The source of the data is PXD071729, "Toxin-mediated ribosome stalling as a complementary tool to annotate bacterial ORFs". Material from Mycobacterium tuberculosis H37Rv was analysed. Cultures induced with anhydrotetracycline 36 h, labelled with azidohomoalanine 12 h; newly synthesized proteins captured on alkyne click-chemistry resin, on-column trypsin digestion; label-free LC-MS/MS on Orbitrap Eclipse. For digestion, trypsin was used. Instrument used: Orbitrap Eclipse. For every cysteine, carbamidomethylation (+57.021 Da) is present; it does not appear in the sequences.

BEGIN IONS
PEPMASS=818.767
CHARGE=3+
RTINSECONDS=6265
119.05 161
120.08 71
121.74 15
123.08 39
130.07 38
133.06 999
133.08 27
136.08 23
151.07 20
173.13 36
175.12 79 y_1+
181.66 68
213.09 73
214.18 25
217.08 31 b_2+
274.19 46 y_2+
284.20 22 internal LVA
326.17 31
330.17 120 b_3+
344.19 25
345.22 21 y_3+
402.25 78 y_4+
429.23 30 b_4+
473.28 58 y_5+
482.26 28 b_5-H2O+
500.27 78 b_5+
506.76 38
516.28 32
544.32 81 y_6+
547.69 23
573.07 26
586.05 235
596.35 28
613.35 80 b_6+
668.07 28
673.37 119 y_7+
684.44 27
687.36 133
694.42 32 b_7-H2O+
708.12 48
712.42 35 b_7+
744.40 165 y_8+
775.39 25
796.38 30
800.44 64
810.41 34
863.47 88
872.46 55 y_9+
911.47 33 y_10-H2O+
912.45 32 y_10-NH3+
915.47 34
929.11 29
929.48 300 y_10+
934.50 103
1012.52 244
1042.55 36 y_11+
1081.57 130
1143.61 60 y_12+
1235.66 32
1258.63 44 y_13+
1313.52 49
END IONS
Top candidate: TDLVALVGGEQLDTLGQAEAAGAVR [confident]
Modified residues: none | Formula: C104H176N30O38 | Calculated monoisotopic mass: 2453.2762 Da | Explained intensity: 35% | Backbone bonds with an ion: 19 of 24 | From protein: AAA+ ATPase domain-containing protein (Rv1204c, O05305) | Taxon: Mycobacterium tuberculosis